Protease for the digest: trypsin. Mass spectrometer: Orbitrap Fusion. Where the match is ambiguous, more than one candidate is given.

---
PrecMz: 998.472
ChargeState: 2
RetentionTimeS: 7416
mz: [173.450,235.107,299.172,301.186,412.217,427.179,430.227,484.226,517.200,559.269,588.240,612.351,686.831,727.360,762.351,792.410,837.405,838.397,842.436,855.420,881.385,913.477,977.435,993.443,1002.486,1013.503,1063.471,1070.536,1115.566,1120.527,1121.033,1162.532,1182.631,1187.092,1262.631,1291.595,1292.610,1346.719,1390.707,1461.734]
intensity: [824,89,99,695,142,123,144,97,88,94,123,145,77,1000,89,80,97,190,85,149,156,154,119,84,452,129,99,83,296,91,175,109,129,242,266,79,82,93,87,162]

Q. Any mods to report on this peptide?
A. Negative.

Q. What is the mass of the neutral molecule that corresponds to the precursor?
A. A neutral mass of 1994.929 Da follows from (m/z − 1.00728) × 2.

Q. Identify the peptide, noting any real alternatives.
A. DFNGTAQFLFQPAEEPGK
Conf.: high, 99%

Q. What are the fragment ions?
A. [(301.19, "y3+"), (430.23, "y4+"), (559.27, "y5+"), (727.36, "y7+"), (855.42, "y8+"), (1002.49, "y9+"), (1115.57, "y10+"), (1262.63, "y11+"), (1390.71, "y12+"), (1461.73, "y13+"), (881.39, "b8+"), (412.22, "y4-H2O+"), (837.41, "y8-H2O+"), (838.40, "y8-NH3+"), (517.20, "b5-H2O+"), (588.24, "b6-H2O+"), (977.44, "b9-NH3+"), (235.11, "a2+"), (427.18, "internal-PAEE")]